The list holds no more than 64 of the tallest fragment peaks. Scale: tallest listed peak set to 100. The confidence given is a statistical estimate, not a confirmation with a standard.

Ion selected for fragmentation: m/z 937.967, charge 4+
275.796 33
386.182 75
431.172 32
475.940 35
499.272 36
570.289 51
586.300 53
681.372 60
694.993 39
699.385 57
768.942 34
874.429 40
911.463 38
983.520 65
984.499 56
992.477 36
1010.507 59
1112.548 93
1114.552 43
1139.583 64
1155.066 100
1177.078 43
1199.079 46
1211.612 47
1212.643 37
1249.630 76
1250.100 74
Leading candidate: TFHLSLPDVELTSPVSSHAEYQVVEGDGDGGHKLK
ID confidence: good, 90%
PTMs: none | Formula: C165H254N44O56 | Monoisotopic mass: 3747.8380 Da | Share of listed intensity explained: 47% | Bonds covered: 9 of 34 | Source protein: Periaxin (Prx, O55103) | Measured neutral mass: 3747.839 Da
Identified fragments: 1155.066: y22++, 1112.548: y11, 386.182: b3, 1139.583: b10, 681.372: b6-H2O, 699.385: b6, 586.300: b5, 570.289: b10++, 1211.612: y12, 911.463: b8, 499.272: b4

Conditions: Source organism: Mus musculus. Digestion: trypsin. Peptides were fragmented with HCD and the spectra were recorded on Orbitrap Exploris 480.